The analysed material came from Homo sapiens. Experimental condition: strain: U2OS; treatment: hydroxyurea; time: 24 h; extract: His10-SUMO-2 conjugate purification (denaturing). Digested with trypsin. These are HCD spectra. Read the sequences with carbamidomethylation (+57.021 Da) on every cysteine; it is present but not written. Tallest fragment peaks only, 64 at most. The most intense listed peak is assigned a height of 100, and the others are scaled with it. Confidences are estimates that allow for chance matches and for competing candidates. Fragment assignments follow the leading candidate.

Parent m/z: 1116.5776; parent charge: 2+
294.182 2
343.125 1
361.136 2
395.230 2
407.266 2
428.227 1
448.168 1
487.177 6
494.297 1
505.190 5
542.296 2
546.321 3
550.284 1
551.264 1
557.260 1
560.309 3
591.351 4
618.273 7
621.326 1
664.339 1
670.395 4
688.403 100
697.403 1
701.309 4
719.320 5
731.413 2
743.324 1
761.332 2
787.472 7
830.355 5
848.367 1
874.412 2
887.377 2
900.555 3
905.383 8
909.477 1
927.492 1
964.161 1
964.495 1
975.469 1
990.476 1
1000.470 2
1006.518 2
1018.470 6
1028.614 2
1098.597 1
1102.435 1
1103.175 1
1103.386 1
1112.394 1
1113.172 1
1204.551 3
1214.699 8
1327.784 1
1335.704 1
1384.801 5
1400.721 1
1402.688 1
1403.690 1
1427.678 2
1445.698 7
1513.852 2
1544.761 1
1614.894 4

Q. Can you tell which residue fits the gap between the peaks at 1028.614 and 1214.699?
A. Between the peaks lies a gap of 186.085, matching tryptophan (W), for which the residue mass is 186.079.

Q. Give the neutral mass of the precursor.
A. 2231.141 Da, the result of (m/z minus 1.00728) times 2.

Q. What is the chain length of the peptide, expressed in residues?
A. 20 residues in total.

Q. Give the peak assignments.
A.
y2: 294.182
b3-H2O: 343.125
b3: 361.136
internal PPSL: 395.230
y3: 407.266
internal IWQ: 428.227
b4: 448.168
b5-H2O: 487.177
y4: 494.297
b5: 505.190
internal PPSLF: 542.296
y5: 591.351
b6: 618.273
y6-H2O: 670.395
y6: 688.403
b7-H2O: 701.309
b7: 719.320
y7: 787.472
b8-H2O: 830.355
b8: 848.367
b9-H2O: 887.377
y8: 900.555
b9: 905.383
a10: 990.476
b10: 1018.470
y9: 1028.614
b11: 1204.551
y10: 1214.699
y11: 1327.784
y12: 1384.801
b13-H2O: 1427.678
b13: 1445.698
y13: 1513.852
b14: 1544.761
y14: 1614.894

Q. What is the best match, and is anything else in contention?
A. [Carbamyl]-TTDSGLTEGIWQLVPPSLFK
Conf.: 99%